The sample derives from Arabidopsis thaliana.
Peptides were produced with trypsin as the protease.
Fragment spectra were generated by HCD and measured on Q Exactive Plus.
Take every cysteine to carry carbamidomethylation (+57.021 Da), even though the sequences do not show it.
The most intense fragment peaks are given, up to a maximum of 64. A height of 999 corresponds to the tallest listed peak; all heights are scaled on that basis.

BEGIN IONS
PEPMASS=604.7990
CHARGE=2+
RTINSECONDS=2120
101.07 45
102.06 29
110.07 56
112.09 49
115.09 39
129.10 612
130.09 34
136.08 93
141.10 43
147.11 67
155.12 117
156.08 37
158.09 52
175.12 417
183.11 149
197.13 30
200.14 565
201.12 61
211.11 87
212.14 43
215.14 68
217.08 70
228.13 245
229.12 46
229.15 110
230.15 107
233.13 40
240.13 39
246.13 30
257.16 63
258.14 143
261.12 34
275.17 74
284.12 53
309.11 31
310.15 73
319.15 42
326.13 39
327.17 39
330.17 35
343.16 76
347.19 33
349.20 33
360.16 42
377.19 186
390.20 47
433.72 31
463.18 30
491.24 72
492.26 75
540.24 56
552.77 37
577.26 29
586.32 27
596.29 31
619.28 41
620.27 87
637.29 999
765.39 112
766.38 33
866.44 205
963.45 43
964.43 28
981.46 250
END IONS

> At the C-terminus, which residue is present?
R, arginine.

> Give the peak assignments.
mz,ion
112.09,imm R-NH3
136.08,imm Y
158.09,y1-NH3
175.12,y1
200.14,a2
201.12,internal LD-CO
211.11,b2-NH3
212.14,internal TK-H2O
217.08,internal DT
228.13,b2
229.12,internal LD
230.15,internal TK
233.13,internal PY-CO
261.12,internal PY
319.15,y5(2+)
326.13,b3-NH3
343.16,b3
433.72,y7(2+)
463.18,internal PYSD
540.24,y4
596.29,parent-NH3(2+)
619.28,y5-H2O
620.27,y5-NH3
637.29,y5
765.39,y6
866.44,y7
963.45,y8-H2O
964.43,y8-NH3
981.46,y8

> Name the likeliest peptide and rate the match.
- NLDTKPYSDR (confident, 99%)

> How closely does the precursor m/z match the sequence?
Error +0.1 ppm vs. calculated m/z 604.7989.

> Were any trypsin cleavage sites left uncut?
There are none.

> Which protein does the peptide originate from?
Glutamine synthetase, chloroplastic/mitochondrial (GLN2, Q43127), residues 67 to 76; the same sequence is also encoded elsewhere (other genes: 2).

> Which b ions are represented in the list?
b2 and b3.